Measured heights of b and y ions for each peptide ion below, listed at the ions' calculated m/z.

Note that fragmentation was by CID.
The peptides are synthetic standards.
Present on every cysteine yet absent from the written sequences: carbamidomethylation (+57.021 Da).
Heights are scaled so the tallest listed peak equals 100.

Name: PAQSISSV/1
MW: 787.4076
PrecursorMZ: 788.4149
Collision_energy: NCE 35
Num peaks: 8
297.156 100 b3
384.188 36 b4
492.266 2 y5
497.272 65 b5
584.304 47 b6
620.325 15 y6
671.336 37 b7
691.362 2 y7

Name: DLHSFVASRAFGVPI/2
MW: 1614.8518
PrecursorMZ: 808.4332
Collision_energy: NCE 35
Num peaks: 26
229.155 5 y2
366.177 1 b3
385.245 2 y4
532.313 2 y5
542.780 4 b10(2+)
582.332 2 y11(2+)
600.278 1 b5
616.315 3 b11(2+)
644.825 35 b12(2+)
694.378 100 y13(2+)
699.346 4 b6
742.886 13 b14(2+)
750.920 13 y14(2+)
759.451 2 y7
770.383 2 b7
846.483 3 y8
857.415 1 b8
917.520 4 y9
1013.516 3 b9
1016.589 3 y10
1084.553 6 b10
1163.657 2 y11
1231.622 13 b11
1250.689 2 y12
1288.643 3 b12
1387.748 65 y13

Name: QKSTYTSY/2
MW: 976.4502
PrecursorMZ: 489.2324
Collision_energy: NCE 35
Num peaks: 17
182.081 96 y1
223.124 10 b4(2+)
257.161 4 b2
269.113 100 y2
344.193 6 b3
355.179 6 b6(2+)
370.161 51 y3
398.695 98 b7(2+)
425.203 22 y7(2+)
445.241 22 b4
533.224 27 y4
608.304 18 b5
634.272 8 y5
709.352 47 b6
721.304 27 y6
796.384 88 b7
849.399 6 y7

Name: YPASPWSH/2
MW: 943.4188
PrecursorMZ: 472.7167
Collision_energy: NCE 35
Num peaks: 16
156.077 6 y1
243.109 5 y2
261.123 21 b2
263.624 4 y4(2+)
307.140 1 y5(2+)
332.160 8 b3
342.659 1 y6(2+)
391.185 100 y7(2+)
419.193 13 b4
429.188 8 y3
526.241 26 y4
613.273 19 y5
684.310 46 y6
702.325 3 b6
781.363 10 y7
789.357 4 b7